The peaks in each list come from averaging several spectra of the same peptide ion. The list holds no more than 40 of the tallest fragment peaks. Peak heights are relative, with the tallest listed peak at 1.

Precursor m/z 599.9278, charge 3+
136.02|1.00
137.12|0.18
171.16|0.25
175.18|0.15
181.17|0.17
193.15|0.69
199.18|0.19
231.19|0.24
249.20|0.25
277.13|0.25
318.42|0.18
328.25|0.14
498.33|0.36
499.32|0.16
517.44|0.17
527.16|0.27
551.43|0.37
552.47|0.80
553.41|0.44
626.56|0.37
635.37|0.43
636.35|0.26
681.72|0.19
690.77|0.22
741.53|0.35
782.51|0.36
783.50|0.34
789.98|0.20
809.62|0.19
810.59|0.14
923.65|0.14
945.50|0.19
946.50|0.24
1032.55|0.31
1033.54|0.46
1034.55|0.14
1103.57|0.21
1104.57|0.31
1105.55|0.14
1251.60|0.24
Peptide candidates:
- GYPTEFASYFHYC[Carbamidomethyl]R (confidence 99%)
Mods: carbamidomethylation on C13
Intensity explained: 42%
Stretches of unproven order: G1-T4, E5-F6, Y12-C13
Matched peaks: 136.02 is Imm-Y; 552.47 is y8++; 193.15 is a2+; 635.37 is y4+; 782.51 is y5+; 498.33 is y3+; 1032.55 is y7+; 690.77 is y10++; 1103.57 is y8+; 945.50 is y6+; 318.42 is y4++ or b3+; 175.18 is y1+

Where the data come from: Origin (species): Zea mays. Fragmentation by HCD. Low-resolution MS/MS; allow 0.5 m/z on fragment masses.